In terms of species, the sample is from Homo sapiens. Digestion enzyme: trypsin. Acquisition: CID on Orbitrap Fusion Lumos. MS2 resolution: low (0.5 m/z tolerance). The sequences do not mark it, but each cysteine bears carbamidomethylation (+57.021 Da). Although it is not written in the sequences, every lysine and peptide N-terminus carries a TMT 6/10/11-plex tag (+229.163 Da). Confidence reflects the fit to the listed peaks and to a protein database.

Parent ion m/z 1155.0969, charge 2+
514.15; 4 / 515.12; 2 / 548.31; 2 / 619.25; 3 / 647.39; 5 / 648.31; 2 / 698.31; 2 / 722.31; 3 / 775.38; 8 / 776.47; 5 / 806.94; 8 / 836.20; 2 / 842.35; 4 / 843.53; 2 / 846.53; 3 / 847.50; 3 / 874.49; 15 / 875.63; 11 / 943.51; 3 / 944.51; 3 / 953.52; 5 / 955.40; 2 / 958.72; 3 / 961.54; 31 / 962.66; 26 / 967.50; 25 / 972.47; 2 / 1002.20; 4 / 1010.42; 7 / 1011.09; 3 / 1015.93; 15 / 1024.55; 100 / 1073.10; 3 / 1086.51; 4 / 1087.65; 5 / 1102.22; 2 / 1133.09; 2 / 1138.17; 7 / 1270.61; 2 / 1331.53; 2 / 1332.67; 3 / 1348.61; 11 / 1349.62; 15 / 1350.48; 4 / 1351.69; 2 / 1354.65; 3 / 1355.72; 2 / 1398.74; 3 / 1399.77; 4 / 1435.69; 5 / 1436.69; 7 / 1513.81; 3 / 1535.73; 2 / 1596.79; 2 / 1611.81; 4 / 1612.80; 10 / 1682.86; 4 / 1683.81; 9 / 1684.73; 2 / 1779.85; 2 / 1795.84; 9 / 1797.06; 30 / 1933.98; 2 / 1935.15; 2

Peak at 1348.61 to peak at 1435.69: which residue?
The step is 87.08; serine (S) has residue mass 87.03 and matches it.

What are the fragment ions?
514.15: y4, 698.31: y6, 1348.61: y12, 1435.69: y13, 548.31: b4, 647.39: b5, 775.38: b6, 874.49: b7, 961.54: b8, 1398.74: b12, 1611.81: b14, 1682.86: b15, 1795.84: b16, 967.50: b17²⁺, 943.51: b8-H2O, 944.51: b8-NH3, 846.53: a7, 648.31: b5 13C, 776.47: b6 13C

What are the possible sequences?
GFGGVQVSPPNENVAIHNPF (confidence 99%)

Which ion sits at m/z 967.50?
The identity of the m/z 967.50 peak is b17²⁺: the first 17 residues (GFGGVQVSPPNENVAIH), charge 2+.

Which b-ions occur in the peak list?
b4, b5, b6, b7, b8, b12, b14, b15, b16 and b17.